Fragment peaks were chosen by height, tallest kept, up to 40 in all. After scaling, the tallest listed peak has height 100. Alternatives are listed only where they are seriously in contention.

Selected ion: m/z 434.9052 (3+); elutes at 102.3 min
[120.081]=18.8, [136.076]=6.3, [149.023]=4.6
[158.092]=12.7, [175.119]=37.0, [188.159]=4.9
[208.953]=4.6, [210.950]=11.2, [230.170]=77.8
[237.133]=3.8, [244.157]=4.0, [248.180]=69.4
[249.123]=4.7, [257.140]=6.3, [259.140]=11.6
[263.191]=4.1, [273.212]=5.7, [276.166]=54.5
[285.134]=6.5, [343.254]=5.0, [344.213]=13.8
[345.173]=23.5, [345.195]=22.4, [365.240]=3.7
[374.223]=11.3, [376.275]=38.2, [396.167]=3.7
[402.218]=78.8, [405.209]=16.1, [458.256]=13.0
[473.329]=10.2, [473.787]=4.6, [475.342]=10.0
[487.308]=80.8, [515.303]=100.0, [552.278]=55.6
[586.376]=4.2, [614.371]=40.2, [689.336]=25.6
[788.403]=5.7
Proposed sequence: [+229.1629]-DGIVHFETR
Confidence in the match: near certain, 99%
Also possible: nothing close
PTMs: a TMT 6/10/11-plex tag on the N-terminus | Formula: C55[13C]4H92N15[15N]O17 | Monoisotopic mass: 1301.6931 Da | Error: +0.5 ppm | Share of listed intensity explained: 76% | Bonds covered: 8 of 8 | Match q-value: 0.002 | Organism: Homo sapiens | Measured neutral mass: 1301.694 Da | Termini: one end was not made by the enzyme | Residues whose order the peaks leave open: none
Identified fragments: 515.303 [b3+], 487.308 [a3+], 402.218 [b2+], 230.170 [whole tag], 552.278 [y4+], 276.166 [y2+], 614.371 [b4+], 175.119 [y1+], 689.336 [y5+], 345.173 [y5++], 345.195 [b1+], 120.081 [immonium F], 405.209 [y3+], 158.092 [y1-NH3+], 259.140 [y2-NH3+], 374.223 [a2+], 285.134 [internal-HF], 257.140 [internal-HF-CO], 788.403 [y6+], 586.376 [a4+], 237.133 [internal-VH]

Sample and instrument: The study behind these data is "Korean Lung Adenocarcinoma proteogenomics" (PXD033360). The sample was taken from Homo sapiens. Conditions of this sample: material: lung tissue; clinical group: never-smoker lung adenocarcinoma without EGFR or ALK alteration; extract: tryptic peptides, high-pH reversed-phase fraction, global proteome; fraction: 5. Protease used: trypsin. Instrument: Q Exactive (fragmentation by HCD).